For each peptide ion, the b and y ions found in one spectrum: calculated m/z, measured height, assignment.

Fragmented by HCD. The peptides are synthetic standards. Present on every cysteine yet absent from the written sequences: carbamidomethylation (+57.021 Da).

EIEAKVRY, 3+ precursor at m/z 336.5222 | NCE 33
182.081 <8.00> y1, 243.134 <3.00> b2, 283.176 <9.00> y4++, 318.695 <15.00> y5++, 338.182 <34.01> y2, 383.216 <2.00> y6++
437.251 <100.00> y3, 565.346 <37.01> y4, 636.383 <21.00> y5, 765.425 <9.00> y6

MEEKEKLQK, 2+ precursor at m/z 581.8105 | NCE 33
147.113 <100.00> y1, 261.090 <64.01> b2, 275.171 <30.00> y2, 387.248 <14.00> y6++, 388.255 <36.01> y3, 451.769 <32.01> y7++
516.350 <30.00> y4, 645.393 <47.00> y5, 773.488 <41.99> y6, 888.450 <24.00> b7, 902.531 <62.99> y7, 1031.573 <26.00> y8

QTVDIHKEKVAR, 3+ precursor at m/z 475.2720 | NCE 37
175.119 <37.99> y1, 230.114 <4.00> b2, 246.156 <12.00> y2, 345.224 <20.00> y3, 365.732 <17.00> y6++, 434.262 <97.02> y7++
473.319 <41.99> y4, 490.804 <33.01> y8++, 540.296 <6.00> b9++, 548.317 <52.98> y9++, 597.851 <28.00> y10++, 602.362 <100.00> y5
648.375 <8.00> y11++, 730.457 <97.02> y6, 867.516 <23.00> y7, 1095.627 <6.00> y9

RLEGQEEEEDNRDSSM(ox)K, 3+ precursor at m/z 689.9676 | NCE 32
147.113 <47.00> y1, 270.192 <8.00> b2, 292.661 <4.00> b5++, 294.148 <16.00> y2, 357.182 <7.00> b6++, 370.174 <2.00> y6++
381.180 <5.00> y3, 399.235 <31.01> b3, 421.704 <6.00> b7++, 427.195 <81.01> y7++, 456.257 <8.00> b4, 468.212 <30.00> y4
484.709 <12.00> y8++, 486.225 <3.00> b8++, 549.230 <14.00> y9++, 550.746 <2.00> b9++, 583.239 <5.00> y5, 584.315 <38.99> b5
608.260 <2.00> b10++, 613.751 <15.00> y10++, 678.273 <20.00> y11++, 713.358 <49.00> b6, 739.340 <1.00> y6, 743.332 <12.00> b12++
800.845 <100.00> b13++, 842.400 <36.01> b7, 844.361 <30.00> b14++, 853.383 <14.00> y7, 887.877 <60.99> b15++, 899.855 <2.00> y15++
956.397 <3.00> y16++, 961.395 <42.99> b16++, 968.410 <6.00> y8, 971.443 <31.01> b8, 1097.453 <6.00> y9, 1100.485 <7.00> b9
1215.512 <47.00> b10, 1226.495 <3.00> y10, 1355.538 <1.00> y11

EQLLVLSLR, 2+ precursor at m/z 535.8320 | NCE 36
175.119 <20.00> y1, 258.108 <36.01> b2, 288.203 <5.00> y2, 371.193 <11.00> b3, 375.235 <25.00> y3, 488.319 <79.00> y4
587.388 <100.00> y5, 700.472 <75.00> y6, 813.556 <60.99> y7